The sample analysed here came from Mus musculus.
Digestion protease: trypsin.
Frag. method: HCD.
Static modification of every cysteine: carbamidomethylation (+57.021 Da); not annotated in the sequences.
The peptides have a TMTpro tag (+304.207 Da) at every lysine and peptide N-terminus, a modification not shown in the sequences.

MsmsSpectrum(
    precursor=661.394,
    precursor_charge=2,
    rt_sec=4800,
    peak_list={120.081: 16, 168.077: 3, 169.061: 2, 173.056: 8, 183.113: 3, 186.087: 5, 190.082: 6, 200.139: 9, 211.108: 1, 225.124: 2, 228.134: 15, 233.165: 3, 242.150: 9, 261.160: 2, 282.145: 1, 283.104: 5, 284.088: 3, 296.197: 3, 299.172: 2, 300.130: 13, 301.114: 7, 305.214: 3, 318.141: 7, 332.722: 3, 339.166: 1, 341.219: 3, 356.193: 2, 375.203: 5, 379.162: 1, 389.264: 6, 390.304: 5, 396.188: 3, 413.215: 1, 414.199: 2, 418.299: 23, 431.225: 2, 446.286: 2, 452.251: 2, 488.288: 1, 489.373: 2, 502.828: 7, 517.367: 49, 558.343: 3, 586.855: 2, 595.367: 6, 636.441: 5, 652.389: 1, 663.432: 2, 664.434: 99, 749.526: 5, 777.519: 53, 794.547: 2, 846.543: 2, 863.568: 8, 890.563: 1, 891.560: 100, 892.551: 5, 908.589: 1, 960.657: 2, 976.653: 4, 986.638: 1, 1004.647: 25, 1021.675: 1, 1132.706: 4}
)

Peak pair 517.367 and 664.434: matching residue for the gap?
The residue mass of phenylalanine (F) is 147.068, which matches the gap of 147.067.

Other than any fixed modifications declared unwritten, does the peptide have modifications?
Nope.

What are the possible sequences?
LVFLNLQGN (0.99)

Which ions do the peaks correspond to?
mz,ion
120.081,F immonium
173.056,y2-NH3
186.087,QG internal
190.082,y2
200.139,LN-CO internal
228.134,LN internal
233.165,FL-CO internal
242.150,LQ internal
261.160,FL internal
299.172,LQG internal
300.130,y3-H2O
301.114,y3-NH3
305.214,whole tag
318.141,y3
341.219,LNL internal
356.193,NLQ internal
375.203,FLN internal
390.304,a1
413.215,y4-H2O
414.199,y4-NH3
418.299,b1
431.225,y4
488.288,FLNL internal
489.373,a2
517.367,b2
636.441,a3
652.389,precursor-H2O 2+
664.434,b3
749.526,a4
777.519,b4
863.568,a5
891.560,b5
976.653,a6
986.638,b6-H2O
1004.647,b6
1132.706,b7